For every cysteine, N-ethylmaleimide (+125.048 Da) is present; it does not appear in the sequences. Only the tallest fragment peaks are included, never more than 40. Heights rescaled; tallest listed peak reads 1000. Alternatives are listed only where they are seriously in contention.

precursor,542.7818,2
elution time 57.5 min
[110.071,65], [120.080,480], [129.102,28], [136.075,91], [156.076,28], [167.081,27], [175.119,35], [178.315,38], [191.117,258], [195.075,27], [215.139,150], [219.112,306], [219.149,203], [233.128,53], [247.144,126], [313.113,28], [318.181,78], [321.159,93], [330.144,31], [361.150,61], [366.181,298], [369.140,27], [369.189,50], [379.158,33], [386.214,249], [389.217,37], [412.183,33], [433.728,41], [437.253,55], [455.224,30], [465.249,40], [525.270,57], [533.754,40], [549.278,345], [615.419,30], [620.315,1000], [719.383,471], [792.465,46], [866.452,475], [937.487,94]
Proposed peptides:
1. FAFVAYPNR (very strong)
PTMs: none; Formula: C53H73N13O12; Monoisotopic mass: 1083.5502 Da; Matched intensity: 84%; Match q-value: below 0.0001; Measured neutral mass: 1083.549 Da; Termini: one end was not made by the enzyme
Marked peaks:
120.08,imm. F
136.08,imm. Y
175.12,y1
191.12,a2
219.11,b2
219.15,int(FV-CO)
247.14,int(FV)
318.18,int(AFV)
366.18,b3
369.19,y3-NH3
386.21,y3
389.22,int(AFVA)
433.73,y7++
437.25,a4
465.25,b4
549.28,y4
620.32,y5
719.38,y6
866.45,y7
937.49,y8

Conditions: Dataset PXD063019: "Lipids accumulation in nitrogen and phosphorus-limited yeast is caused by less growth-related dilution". Species listed for the study: Yarrowia lipolytica and Rhodotorula toruloides. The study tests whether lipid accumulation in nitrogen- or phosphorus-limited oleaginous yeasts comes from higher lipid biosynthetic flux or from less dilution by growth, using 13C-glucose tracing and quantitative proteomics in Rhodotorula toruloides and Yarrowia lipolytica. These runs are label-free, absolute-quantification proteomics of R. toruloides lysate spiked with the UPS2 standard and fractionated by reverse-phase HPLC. Digestion was done with trypsin. MS2 fragmentation method: HCD.